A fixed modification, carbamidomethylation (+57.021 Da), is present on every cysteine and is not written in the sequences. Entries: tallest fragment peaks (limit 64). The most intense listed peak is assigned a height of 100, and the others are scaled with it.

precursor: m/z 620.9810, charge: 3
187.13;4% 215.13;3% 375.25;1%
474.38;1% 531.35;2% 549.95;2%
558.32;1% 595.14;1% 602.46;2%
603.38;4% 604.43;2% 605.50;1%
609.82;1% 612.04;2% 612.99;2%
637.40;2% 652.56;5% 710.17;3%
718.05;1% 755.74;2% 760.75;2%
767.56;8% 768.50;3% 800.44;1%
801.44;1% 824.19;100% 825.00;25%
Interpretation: TILDDFREAYYWLR 0.99
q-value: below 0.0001 | Residues the ladder does not order: T1-I2, F6-A9, Y11-R14
Ion assignments: 637.40 is y4+, 652.56 is y9++, 710.17 is y10++, 767.56 is y11++, 824.19 is y12++, 215.13 is b2+, 558.32 is b5+, 531.35 is b9++, 612.99 is b10++, 187.13 is a2+

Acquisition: Source organism: Magallana gigas. Sample details: material: gill mitochondria; extract: phosphoprotein-enriched mitochondrial proteins. The protein sample was treated with trypsin for digestion. Fragment ions were generated by CID. Low-resolution MS/MS; allow 0.5 m/z on fragment masses.